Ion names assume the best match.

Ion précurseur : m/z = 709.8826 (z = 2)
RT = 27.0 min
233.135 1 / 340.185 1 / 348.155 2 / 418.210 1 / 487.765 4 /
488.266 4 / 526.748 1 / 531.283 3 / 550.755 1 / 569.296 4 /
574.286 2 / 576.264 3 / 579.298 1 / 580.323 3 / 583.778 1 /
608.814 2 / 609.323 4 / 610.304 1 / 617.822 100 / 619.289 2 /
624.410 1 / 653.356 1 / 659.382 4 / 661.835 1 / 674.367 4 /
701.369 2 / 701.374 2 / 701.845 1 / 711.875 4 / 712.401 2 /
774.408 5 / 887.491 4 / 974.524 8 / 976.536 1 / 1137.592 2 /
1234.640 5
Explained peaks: 531.283: y_4; 659.382: y_5; 774.408: y_6; 887.491: y_7; 974.524: y_8; 487.765: y_8^2+; 1137.592: y_9; 569.296: y_9^2+; 1234.640: y_10; 617.822: y_10^2+; 674.367: y_11^2+; 608.814: y_10-H2O^2+; 701.374: parent-NH3^2+; 348.155: int. PYS; 576.264: int. PYSID; 488.266: y_8^2+ 13C
Possible identities: {"AIPYSIDKLQDR": "99%"}
Modifications: none
Molecular formula: C63H103N17O20
Theoretical neutral mass: 1417.7565 Da
Cleavages seen: 8 of 11
Protein match: Large ribosomal subunit assembly factor BipA (bipA, A0A444W4A9)
Measured neutral mass: 1417.751 Da
Order taken from the database: L9-R12

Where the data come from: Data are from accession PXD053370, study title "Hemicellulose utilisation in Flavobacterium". The sample under study is from Flavobacterium sp. F52. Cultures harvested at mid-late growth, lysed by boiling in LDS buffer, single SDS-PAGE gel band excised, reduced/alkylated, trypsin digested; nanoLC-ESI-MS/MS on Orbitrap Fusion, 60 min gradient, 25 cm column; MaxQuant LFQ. Sample conditions: material: whole cells; medium: minimal A medium with glucose. The protease used was trypsin. Source instrument: Orbitrap Fusion.